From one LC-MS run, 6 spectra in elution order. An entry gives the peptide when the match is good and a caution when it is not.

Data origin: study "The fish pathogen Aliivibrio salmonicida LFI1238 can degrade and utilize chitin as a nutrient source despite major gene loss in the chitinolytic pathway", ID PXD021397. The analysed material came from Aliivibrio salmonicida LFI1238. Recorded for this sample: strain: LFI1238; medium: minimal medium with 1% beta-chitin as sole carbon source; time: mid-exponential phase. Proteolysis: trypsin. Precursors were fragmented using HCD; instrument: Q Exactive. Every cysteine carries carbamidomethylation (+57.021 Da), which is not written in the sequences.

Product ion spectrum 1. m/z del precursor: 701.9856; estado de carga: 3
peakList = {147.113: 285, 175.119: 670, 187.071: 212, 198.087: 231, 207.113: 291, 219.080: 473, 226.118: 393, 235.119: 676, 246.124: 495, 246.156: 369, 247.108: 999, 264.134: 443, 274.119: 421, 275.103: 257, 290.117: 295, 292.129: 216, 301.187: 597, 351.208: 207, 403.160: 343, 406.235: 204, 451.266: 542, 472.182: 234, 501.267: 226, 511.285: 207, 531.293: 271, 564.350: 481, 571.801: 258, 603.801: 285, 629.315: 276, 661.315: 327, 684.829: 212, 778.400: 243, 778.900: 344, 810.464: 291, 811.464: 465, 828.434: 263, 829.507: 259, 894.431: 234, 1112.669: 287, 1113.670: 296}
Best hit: none found

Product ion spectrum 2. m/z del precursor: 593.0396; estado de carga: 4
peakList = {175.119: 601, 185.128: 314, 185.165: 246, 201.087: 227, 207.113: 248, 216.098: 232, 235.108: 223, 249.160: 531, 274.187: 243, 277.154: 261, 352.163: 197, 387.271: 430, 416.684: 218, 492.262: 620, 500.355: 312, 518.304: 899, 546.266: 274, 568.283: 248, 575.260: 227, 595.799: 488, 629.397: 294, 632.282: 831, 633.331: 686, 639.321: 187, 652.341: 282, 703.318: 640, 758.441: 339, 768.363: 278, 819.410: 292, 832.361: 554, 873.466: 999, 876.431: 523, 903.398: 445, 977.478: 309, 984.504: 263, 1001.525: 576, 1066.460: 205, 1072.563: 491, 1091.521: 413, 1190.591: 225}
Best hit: unknown

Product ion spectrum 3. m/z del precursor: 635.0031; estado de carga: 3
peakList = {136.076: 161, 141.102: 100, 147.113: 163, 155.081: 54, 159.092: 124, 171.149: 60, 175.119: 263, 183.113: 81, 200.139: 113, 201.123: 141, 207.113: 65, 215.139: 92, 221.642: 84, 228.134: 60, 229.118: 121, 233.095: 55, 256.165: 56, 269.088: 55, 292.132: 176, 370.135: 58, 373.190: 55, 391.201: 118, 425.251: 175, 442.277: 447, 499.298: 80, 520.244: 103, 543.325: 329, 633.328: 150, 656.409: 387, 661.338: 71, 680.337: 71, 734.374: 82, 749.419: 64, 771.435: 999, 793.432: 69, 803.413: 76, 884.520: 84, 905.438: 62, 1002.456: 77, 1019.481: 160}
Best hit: unknown

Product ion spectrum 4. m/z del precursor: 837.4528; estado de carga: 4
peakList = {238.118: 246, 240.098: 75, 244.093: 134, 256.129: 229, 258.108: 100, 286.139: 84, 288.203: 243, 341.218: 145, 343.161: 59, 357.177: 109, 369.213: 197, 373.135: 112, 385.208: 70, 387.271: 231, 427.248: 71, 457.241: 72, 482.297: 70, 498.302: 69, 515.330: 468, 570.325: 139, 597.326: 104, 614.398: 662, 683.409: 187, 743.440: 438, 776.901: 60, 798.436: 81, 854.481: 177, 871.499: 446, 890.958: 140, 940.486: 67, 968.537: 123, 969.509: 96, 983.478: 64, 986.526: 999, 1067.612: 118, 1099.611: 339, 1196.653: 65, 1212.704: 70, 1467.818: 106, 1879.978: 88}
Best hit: none found

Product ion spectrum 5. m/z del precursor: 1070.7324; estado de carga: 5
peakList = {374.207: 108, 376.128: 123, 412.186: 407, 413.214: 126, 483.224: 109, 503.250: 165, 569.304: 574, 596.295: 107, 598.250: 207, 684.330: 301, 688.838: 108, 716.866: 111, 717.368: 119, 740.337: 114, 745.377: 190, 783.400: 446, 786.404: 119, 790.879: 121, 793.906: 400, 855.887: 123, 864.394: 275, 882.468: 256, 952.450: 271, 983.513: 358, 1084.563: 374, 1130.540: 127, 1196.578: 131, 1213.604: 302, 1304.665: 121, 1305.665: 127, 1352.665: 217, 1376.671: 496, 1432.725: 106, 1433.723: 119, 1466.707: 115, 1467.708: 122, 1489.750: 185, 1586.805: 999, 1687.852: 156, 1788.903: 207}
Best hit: unidentified

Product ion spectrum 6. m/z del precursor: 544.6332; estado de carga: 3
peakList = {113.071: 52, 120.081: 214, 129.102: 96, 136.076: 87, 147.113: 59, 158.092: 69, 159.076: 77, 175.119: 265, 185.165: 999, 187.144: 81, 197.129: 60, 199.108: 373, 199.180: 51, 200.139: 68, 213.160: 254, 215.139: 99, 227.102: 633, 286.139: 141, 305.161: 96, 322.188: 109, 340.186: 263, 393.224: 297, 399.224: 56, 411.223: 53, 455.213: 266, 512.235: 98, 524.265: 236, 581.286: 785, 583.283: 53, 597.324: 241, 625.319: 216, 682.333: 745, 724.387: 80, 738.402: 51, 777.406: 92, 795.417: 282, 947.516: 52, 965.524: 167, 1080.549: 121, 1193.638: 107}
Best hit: unassigned